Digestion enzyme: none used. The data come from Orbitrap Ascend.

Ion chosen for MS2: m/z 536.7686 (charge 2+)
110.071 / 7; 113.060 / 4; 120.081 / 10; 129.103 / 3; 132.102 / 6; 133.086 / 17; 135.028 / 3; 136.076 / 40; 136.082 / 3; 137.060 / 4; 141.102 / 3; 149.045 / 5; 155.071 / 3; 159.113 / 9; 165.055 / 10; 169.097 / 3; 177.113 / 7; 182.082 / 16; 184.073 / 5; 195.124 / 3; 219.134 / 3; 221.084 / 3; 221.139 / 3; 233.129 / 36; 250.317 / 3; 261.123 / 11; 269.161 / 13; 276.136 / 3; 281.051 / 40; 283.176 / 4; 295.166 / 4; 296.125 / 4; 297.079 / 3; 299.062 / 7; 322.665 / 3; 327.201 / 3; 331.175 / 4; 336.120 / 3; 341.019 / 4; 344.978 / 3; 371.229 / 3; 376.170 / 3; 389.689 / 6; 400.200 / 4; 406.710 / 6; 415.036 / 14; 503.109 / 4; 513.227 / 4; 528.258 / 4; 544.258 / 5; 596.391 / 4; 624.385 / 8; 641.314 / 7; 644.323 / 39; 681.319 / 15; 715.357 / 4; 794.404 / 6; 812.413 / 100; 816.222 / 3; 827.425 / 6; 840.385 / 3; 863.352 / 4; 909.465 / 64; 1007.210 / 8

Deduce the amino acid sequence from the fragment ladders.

In neutral form, the 2+ precursor at m/z 536.7686 has a mass of 1071.523 Da.

y ions, from the C-terminus, starting at water plus a proton (19.018):
y1 132.102: +113.084 = L/I
y2 269.161: +137.059 = H
y3 400.200: +131.039 = M
y5 644.323: +244.123 = possibly F + P, or L/I + M
y6 715.357: +71.034 = A
y7 812.413: +97.056 = P
y8 909.465: +97.052 = P
The last y ion falls 163.06 short of MH+, which corresponds to Y

Partial sequence: YPPA<244.123>MHL. L stands for leucine or isoleucine, which have the same mass.

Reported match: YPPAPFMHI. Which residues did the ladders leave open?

244.123 Da is PF, whose residues add up to 244.121.
The peptide's calculated mass is 1071.521 Da.

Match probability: 99%
Ion assignments: immonium H at 110.07, immonium F at 120.08, y1+ at 132.10, immonium Y at 136.08, PA-CO internal at 141.10, PA internal at 169.10, a2+ at 233.13, b2+ at 261.12, y2+ at 269.16, y5++ at 322.67, PFM internal at 376.17, y3+ at 400.20, y7++ at 406.71, PFMH internal at 513.23, p-NH3++ at 528.26, PAPFM internal at 544.26, PPAPFM internal at 641.31, y5+ at 644.32, PAPFMH internal at 681.32, y6+ at 715.36, y7+ at 812.41, y8+ at 909.47